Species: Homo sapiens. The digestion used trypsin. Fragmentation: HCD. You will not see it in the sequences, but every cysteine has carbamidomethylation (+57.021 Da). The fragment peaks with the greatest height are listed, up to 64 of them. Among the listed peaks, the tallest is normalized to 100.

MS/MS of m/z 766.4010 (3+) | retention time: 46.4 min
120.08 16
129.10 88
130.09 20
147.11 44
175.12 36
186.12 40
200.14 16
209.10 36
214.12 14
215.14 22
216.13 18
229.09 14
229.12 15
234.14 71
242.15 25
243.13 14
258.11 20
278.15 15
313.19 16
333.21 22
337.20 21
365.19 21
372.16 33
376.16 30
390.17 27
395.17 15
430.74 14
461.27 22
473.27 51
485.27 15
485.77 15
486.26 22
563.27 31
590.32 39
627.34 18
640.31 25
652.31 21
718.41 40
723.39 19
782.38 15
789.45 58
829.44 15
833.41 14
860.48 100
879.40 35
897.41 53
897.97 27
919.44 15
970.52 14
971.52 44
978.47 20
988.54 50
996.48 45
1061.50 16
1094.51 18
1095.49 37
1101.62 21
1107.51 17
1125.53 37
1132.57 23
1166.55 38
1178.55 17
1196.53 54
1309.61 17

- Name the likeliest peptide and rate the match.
  ELM(+15.99)LHAADVEALQAAKEQVSK
Match confidence: 99%

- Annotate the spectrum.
  * 129.10 = y1-H2O
* 130.09 = y1-NH3
* 147.11 = y1
* 200.14 = AK internal
* 209.10 = HA internal
* 215.14 = a2
* 216.13 = y2-H2O
* 229.12 = VE internal
* 234.14 = y2
* 242.15 = LQ internal
* 243.13 = b2
* 258.11 = EQ internal
* 313.19 = ALQ internal
* 333.21 = y3
* 372.16 = b3-H2O
* 390.17 = b3
* 395.17 = HAAD internal
* 430.74 = y8^2+
* 461.27 = y4
* 485.27 = KEQV internal
* 485.77 = y9-H2O^2+
* 486.26 = y9-NH3^2+
* 563.27 = b10^2+
* 590.32 = y5
* 640.31 = b5
* 718.41 = y6
* 723.39 = y20^3+
* 782.38 = b7
* 789.45 = y7
* 829.44 = y16^2+
* 833.41 = b8-CH4SO
* 860.48 = y8
* 879.40 = b8-H2O
* 897.41 = b8
* 897.97 = y17^2+
* 971.52 = y9-NH3
* 978.47 = b9-H2O
* 988.54 = y9
* 996.48 = b9
* 1101.62 = y10
* 1107.51 = b10-H2O
* 1125.53 = b10
* 1132.57 = b11-CH4SO
* 1178.55 = b11-H2O